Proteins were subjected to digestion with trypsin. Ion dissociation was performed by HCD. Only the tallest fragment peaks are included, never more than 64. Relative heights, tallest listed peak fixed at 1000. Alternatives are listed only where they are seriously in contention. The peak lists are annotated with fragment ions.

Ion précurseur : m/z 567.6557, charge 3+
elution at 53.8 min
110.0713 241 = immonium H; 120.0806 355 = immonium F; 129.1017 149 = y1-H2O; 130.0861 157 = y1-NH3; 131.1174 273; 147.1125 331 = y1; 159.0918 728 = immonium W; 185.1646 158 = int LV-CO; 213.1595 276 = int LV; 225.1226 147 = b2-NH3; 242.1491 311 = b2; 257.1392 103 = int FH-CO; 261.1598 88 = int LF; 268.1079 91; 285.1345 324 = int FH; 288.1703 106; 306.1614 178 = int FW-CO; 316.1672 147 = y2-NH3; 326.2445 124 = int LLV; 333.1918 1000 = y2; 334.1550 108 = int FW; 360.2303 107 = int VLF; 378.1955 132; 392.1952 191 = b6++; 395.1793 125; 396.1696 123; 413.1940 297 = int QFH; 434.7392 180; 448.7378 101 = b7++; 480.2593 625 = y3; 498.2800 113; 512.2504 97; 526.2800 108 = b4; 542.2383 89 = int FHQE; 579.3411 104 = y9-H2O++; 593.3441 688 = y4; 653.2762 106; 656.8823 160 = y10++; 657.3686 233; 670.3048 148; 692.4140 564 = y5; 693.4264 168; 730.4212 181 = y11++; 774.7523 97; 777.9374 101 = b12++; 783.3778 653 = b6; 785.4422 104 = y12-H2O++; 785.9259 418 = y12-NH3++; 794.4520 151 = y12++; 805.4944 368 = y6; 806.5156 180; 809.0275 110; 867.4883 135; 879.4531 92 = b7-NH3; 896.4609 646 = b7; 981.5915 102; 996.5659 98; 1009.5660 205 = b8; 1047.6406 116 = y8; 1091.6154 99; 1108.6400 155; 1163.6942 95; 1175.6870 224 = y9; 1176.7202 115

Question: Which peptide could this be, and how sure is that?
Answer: IQFHQELLVLFWK
Est. probability: 99%

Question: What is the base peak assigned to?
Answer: At m/z 333.1918 the ion is y2, which denotes the last 2 residues (WK), charge 1+.

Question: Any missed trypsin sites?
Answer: Missed cleavages: none.

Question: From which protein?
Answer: Protein HID1 (HID1, Q8IV36), residues 365 to 377.

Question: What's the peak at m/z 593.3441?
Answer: What appears at m/z 593.3441 is y4, namely the last 4 residues (LFWK), charge 1+.